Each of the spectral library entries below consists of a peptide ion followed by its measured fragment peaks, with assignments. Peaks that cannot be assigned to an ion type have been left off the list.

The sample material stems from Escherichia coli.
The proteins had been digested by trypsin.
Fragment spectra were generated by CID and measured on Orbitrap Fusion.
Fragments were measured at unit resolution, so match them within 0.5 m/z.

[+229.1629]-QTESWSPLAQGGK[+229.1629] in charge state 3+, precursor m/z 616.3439
(309.79 9) "y_4++"
(345.33 9) "y_5++"
(376.24 13) "y_1"
(377.23 2) "y_1 isotope"
(433.35 47) "y_2"
(434.37 4) "y_2 isotope"
(450.23 34) "y_7++"
(465.85 4) "b_6-H2O++"
(474.87 9) "b_6++"
(490.35 94) "y_3"
(491.50 11) "y_3 isotope"
(493.94 11) "y_8++"
(514.29 16) "b_7-H2O++"
(523.14 11) "b_7++"
(579.85 62) "b_8++"
(588.32 5) "b_3"
(600.35 8) "y_4-H2O"
(601.30 23) "y_4-NH3"
(606.38 10) "b_9-H2O++"
(670.30 5) "b_10-H2O++"
(675.35 3) "b_4"
(679.42 29) "b_10++"
(689.45 11) "y_5"
(698.86 3) "b_11-H2O++"
(707.99 100) "b_11++"
(736.44 15) "b_12++ or y_12-H2O++"
(843.35 5) "b_5-H2O"
(861.38 29) "b_5"
(899.58 6) "y_7"
(930.38 8) "b_6-H2O"
(931.54 3) "b_6-H2O isotope"
(948.40 68) "b_6"
(949.47 27) "b_6 isotope"
(1158.56 9) "b_8"
(1159.49 3) "b_8 isotope"
(1229.60 10) "b_9"
(1230.59 4) "b_9 isotope"
Confidence in the match: secure

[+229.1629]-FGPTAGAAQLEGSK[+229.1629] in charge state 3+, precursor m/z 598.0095
(376.20 59) "y_1"
(381.82 7) "y_5++"
(416.39 14) "b_7++"
(451.61 23) "b_8++"
(463.28 31) "y_2"
(464.21 7) "y_2 isotope"
(515.75 14) "b_9++"
(520.32 68) "y_3"
(572.25 96) "b_10++"
(627.87 7) "b_11-H2O++"
(631.26 12) "y_11++ or y_4-H2O"
(637.26 58) "b_11++"
(649.31 48) "y_4"
(650.29 21) "y_4 isotope"
(665.33 30) "b_12++"
(703.40 5) "b_5"
(709.18 100) "b_13++"
(760.36 5) "b_6"
(762.41 9) "y_5"
(831.44 14) "b_7"
(832.49 8) "b_7 isotope"
(902.41 10) "b_8"
(1030.56 16) "b_9"
(1031.56 11) "b_9 isotope"
Confidence in the match: secure

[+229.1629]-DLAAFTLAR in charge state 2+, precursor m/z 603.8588
(175.02 9) "y_1"
(229.11 9) "y_2-NH3"
(345.16 46) "b_1"
(430.17 10) "a_2"
(458.24 31) "b_2"
(529.26 48) "b_3"
(594.86 100) "precursor-H2O++"
(678.35 23) "y_6"
(679.36 8) "y_6 isotope"
(747.50 42) "b_5"
(749.39 46) "y_7"
(830.43 35) "b_6-H2O"
(831.28 13) "b_6-H2O isotope"
(848.45 46) "b_6"
(849.43 12) "b_6 isotope"
(862.51 71) "y_8"
(943.55 29) "b_7-H2O"
(961.48 38) "b_7"
(1004.61 7) "a_8"
(1032.52 49) "b_8"
Confidence in the match: secure

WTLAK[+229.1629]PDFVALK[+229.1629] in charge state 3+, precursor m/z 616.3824
(288.14 8) "b_2"
(376.31 45) "y_1"
(383.19 10) "b_3-H2O"
(401.18 16) "b_3"
(415.39 42) "b_5++"
(489.34 47) "y_2"
(490.43 12) "y_2 isotope"
(500.93 10) "y_7-H2O++"
(509.90 65) "y_7++"
(521.00 28) "y_10+++ or b_7++"
(542.42 26) "y_3-H2O"
(560.36 86) "y_3"
(561.50 18) "y_3 isotope"
(594.80 21) "b_8++"
(635.53 31) "b_9-H2O++"
(644.54 60) "b_9++"
(659.45 26) "y_4"
(680.10 40) "b_10++"
(688.61 39) "y_8++"
(724.07 43) "y_9++"
(727.37 12) "b_11-H2O++"
(736.31 17) "b_11++"
(780.67 59) "y_10++"
(806.52 13) "y_5"
(829.49 56) "b_5"
(830.53 22) "b_5 isotope"
(1018.59 100) "y_7"
(1019.57 33) "y_7 isotope"
Confidence in the match: secure